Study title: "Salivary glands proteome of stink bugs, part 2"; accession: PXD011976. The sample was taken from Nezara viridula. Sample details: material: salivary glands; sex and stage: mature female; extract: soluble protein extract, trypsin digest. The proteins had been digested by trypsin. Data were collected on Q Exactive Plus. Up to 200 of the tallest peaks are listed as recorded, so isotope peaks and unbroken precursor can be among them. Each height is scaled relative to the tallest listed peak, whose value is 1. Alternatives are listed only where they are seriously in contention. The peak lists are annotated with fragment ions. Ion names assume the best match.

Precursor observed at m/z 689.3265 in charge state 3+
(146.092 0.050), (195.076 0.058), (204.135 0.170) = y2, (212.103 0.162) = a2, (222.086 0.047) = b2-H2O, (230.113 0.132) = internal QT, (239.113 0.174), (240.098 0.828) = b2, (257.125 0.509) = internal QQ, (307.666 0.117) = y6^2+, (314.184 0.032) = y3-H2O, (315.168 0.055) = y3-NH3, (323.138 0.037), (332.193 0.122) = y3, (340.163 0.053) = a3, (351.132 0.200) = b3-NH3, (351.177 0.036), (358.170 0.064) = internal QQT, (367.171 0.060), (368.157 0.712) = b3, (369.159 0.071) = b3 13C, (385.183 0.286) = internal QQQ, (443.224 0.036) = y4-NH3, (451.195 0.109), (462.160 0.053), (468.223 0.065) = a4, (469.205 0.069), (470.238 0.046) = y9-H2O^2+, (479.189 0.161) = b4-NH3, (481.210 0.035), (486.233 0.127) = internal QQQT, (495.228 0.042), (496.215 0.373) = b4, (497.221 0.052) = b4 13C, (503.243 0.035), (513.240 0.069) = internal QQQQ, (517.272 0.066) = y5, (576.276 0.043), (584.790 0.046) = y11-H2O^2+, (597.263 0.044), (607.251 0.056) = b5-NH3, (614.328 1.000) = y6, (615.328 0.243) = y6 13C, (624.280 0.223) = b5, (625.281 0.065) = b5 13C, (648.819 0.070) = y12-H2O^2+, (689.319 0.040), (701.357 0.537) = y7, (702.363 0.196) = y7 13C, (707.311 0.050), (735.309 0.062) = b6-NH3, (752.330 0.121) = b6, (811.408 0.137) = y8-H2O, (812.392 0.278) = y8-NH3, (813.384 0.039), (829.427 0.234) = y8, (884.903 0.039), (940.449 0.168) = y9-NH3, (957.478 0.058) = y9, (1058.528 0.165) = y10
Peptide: [Gln->pyro-Glu]-QQQQQQQQTQQSPGQQGK (very high, 99%)
Mods: cyclisation to pyroglutamate on the N-terminus
Monoisotopic mass: 2064.9573 Da
Cleavages seen: 13 of 17
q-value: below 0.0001
Protein match: FK506-binding protein (NEZAVI_LOCUS6572, A0A9P0MEG7)
Residues: 244-261
Measured neutral mass: 2064.958 Da